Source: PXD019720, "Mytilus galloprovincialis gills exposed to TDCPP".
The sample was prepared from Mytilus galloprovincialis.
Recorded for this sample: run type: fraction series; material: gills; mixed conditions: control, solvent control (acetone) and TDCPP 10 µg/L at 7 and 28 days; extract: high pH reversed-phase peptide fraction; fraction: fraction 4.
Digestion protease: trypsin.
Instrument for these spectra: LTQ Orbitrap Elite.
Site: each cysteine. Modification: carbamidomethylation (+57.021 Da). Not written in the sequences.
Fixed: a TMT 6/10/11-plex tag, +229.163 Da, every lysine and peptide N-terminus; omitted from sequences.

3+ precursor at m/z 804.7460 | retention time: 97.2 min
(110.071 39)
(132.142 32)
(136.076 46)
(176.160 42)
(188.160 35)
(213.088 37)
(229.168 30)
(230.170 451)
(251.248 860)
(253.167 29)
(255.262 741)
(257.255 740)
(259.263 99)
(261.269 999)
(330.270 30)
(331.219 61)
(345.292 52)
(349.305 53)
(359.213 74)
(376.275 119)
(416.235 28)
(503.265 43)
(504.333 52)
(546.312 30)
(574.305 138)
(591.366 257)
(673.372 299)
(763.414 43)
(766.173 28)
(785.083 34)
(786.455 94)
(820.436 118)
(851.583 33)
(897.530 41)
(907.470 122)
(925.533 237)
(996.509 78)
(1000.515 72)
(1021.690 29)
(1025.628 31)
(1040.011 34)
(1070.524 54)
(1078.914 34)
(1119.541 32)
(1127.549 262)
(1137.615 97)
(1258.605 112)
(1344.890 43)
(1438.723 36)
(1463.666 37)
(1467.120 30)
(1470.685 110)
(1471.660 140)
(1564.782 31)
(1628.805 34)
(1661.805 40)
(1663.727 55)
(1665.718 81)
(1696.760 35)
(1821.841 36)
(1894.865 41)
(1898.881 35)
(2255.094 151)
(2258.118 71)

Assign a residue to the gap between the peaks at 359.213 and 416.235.
Delta = 57.022; match: glycine (G) (residue mass 57.021).

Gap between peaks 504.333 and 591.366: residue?
The gap comes to 87.033. The residue that fits is serine (S), residue mass 87.032.

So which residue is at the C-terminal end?
K, that is, lysine.

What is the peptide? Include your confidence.
EGSAVLRPDMGYSGGDSQK
Conf.: confident

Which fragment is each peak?
136.076 → imm Y
230.170 → whole tag
331.219 → a_1
359.213 → b_1
376.275 → y_1
416.235 → b_2
503.265 → b_3
504.333 → y_2
546.312 → a_4
574.305 → b_4
591.366 → y_3
673.372 → b_5
763.414 → y_5
786.455 → b_6
820.436 → y_6
907.470 → y_7
925.533 → b_7-NH3
1070.524 → y_8
1127.549 → y_9
1137.615 → b_9-NH3
1258.605 → y_10
1470.685 → y_12
1821.841 → b_16

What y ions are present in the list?
y1, y2, y3, y5, y6, y7, y8, y9, y10 and y12.

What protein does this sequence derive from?
Transgelin (MGAL_10B011673, A0A8B6E9J1), residues 549 to 567.

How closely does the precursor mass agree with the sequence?
theoretical_mz=804.7458; error=+0.2 ppm.

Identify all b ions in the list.
b1, b2, b3, b4, b5, b6 and b16.